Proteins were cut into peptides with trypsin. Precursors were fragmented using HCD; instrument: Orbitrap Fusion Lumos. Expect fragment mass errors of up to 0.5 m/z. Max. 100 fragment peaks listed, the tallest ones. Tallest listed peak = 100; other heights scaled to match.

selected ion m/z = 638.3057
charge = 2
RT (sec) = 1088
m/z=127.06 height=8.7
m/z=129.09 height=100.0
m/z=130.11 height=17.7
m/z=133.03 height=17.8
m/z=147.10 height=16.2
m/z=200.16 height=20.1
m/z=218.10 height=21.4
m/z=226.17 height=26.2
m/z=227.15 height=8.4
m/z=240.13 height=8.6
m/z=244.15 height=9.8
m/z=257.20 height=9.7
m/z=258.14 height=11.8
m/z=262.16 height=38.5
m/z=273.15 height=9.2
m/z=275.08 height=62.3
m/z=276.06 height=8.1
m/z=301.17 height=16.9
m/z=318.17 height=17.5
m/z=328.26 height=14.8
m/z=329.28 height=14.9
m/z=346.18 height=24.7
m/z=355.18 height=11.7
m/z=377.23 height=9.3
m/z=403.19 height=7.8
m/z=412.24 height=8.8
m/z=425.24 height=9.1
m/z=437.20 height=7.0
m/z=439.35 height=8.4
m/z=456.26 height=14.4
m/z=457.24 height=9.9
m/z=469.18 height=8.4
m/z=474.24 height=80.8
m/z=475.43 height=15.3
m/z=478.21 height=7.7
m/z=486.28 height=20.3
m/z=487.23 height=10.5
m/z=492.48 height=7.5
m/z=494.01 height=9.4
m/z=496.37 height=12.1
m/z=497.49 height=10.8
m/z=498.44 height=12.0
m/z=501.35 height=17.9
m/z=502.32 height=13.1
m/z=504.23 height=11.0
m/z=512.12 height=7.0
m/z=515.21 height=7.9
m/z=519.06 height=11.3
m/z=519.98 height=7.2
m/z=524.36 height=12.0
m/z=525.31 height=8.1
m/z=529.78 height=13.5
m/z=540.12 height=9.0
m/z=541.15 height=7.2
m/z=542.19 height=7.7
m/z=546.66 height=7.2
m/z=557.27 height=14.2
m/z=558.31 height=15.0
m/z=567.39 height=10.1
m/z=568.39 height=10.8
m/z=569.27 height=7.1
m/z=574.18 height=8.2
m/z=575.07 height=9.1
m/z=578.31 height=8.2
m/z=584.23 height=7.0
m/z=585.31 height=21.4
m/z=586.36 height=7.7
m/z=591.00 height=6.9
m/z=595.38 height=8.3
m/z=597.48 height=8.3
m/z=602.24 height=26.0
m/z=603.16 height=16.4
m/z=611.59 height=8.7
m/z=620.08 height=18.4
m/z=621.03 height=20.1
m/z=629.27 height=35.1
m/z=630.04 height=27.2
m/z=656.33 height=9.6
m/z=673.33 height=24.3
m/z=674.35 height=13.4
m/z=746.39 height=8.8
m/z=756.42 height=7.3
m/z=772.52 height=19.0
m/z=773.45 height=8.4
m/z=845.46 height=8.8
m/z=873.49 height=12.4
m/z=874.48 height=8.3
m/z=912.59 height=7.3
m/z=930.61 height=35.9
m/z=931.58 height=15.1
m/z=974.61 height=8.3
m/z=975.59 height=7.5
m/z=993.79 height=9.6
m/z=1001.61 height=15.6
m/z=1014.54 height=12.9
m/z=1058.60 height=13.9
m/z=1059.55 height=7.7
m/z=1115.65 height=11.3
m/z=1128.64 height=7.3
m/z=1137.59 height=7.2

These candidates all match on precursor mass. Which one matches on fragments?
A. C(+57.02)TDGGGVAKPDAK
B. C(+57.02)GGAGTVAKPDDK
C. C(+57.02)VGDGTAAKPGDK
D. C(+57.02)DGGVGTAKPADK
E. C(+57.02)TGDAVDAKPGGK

B (C(+57.02)GGAGTVAKPDDK). The b and y ions that match come to 10 for A, 23 for B, 5 for C, 8 for D and 7 for E.

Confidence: near certain
Explained peaks: 129.09 is y1-H2O | 133.03 is a1 | 147.10 is y1 | 200.16 is b2-H2O | 218.10 is b2 | 244.15 is y2-H2O | 262.16 is y2 | 275.08 is b3 | 318.17 is a4 | 346.18 is b4 | 377.23 is y3 | 403.19 is b5 | 437.20 is y8++ | 456.26 is y4-H2O | 474.24 is y4 | 475.43 is y4 13C | 486.28 is b6-H2O | 492.48 is y10-H2O++ | 501.35 is y10++ | 504.23 is b6 | 529.78 is y11++ | 558.31 is y12++ | 584.23 is y5-H2O | 585.31 is b7-H2O or y5-NH3 | 602.24 is y5 | 629.27 is precursor-H2O++ | 656.33 is b8-H2O or y6-NH3 | 673.33 is y6 | 772.52 is y7 | 773.45 is y7 13C | 873.49 is y8 | 874.48 is y8 13C | 912.59 is y9-H2O | 930.61 is y9 | 931.58 is y9 13C | 1001.61 is y10 | 1014.54 is b11 | 1058.60 is y11 | 1059.55 is y11 13C | 1115.65 is y12